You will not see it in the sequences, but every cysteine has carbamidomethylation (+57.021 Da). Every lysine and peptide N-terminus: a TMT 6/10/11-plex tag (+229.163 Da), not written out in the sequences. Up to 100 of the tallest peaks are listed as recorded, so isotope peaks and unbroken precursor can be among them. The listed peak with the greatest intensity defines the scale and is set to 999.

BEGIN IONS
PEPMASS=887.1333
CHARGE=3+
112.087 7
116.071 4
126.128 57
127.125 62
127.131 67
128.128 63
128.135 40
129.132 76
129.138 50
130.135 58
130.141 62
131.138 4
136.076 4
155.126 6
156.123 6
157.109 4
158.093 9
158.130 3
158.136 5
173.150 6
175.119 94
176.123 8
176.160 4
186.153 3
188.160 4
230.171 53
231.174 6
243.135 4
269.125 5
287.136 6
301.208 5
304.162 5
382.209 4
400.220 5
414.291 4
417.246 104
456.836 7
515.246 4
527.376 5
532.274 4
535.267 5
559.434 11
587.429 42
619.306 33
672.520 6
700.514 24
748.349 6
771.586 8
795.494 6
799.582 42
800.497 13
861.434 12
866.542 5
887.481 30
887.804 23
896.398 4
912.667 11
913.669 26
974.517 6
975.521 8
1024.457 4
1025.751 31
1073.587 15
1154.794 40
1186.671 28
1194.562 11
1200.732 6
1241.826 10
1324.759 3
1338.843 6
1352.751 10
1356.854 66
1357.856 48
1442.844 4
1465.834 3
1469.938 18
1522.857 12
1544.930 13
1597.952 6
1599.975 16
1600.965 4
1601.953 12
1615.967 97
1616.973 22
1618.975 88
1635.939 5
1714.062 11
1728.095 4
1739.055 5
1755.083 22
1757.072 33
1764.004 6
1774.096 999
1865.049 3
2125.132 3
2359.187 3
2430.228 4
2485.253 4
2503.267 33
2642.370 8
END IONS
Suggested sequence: ALIERPSQNNIGIQTMECSLR - tentative
Measured neutral mass: 2658.378 Da
What each peak is:
| m/z | ion |
|---|---|
| 112.087 | imm(R-NH3) |
| 126.128 | tag reporter |
| 127.125 | tag reporter |
| 127.131 | tag reporter |
| 128.128 | tag reporter |
| 128.135 | tag reporter |
| 129.132 | tag reporter |
| 129.138 | tag reporter |
| 130.135 | tag reporter |
| 130.141 | tag reporter |
| 131.138 | tag reporter |
| 157.109 | y1-H2O |
| 158.093 | y1-NH3 |
| 175.119 | y1 |
| 176.123 | y1 iso1 |
| 230.171 | cleaved tag |
| 231.174 | cleaved tag iso1 |
| 301.208 | b1 |
| 414.291 | b2 |
| 527.376 | b3 |
| 535.267 | y4 |
| 795.494 | b5-NH3 |
| 896.398 | y7 |
| 1024.457 | y8 |
| 1194.562 | y10 |
| 1324.759 | a10 |
| 1352.751 | b10 |
| 1465.834 | b11 |
| 1522.857 | b12 |
| 1635.939 | b13 |
| 1764.004 | b14 |
| 1865.049 | b15 |
| 2125.132 | b17 |
| 2359.187 | y20 |
| 2485.253 | b20 |

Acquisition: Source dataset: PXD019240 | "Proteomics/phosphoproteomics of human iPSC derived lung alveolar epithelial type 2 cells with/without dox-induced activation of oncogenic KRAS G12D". The sample analysed here came from Homo sapiens. Sample conditions: strain: iPSC line with NKX2-1 GFP and SFTPC tdTomato reporters; material: iPSC-derived alveolar epithelial type 2 cells; genotype: doxycycline-inducible KRAS G12D in AAVS1; extract: whole proteome; tmt mix: doxycycline vs vehicle. Digestion enzyme: trypsin. Acquisition was done on Q Exactive HF-X. Processing: isotope clusters collapsed and converted to charge 1; other peaks left as measured.